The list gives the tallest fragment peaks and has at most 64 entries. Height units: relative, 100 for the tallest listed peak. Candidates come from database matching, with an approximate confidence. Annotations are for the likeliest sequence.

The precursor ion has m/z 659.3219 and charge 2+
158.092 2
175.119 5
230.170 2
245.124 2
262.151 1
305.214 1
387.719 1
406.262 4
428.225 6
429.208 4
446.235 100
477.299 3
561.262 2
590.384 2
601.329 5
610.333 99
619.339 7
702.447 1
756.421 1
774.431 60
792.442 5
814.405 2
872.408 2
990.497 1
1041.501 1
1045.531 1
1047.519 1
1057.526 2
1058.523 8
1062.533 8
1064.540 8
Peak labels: 175.119 (y(1)); 262.151 (y(2)); 446.235 (y(4)); 561.262 (y(5)); 406.262 (b(1)); 477.299 (b(2)); 590.384 (b(3)); 872.408 (b(5)); 158.092 (y(1)-NH3); 245.124 (y(2)-NH3); 428.225 (y(4)-H2O); 429.208 (y(4)-NH3); 814.405 (y(8)-H3PO4); 774.431 (b(5)-H3PO4); 610.333 (precursor-H3PO4++); 305.214 (intact tag)
Hits: {"[TMTpro]-TALS[Phospho]DPSSR": 0.99}
Mods: a TMTpro tag on the N-terminus and phosphorylation on S4
Calculated mass: 1316.6298 Da
Mass error: -0.4 ppm
Cleavages seen: 7 of 8
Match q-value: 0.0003
Organism: Homo sapiens
Residues whose order the peaks leave open: P6-S7

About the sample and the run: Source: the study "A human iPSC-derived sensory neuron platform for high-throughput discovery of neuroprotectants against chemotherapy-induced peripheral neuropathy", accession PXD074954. Source organism: Homo sapiens. Protease used: trypsin. The mass spectrometer used was Orbitrap Ascend, with HCD as the fragmentation method.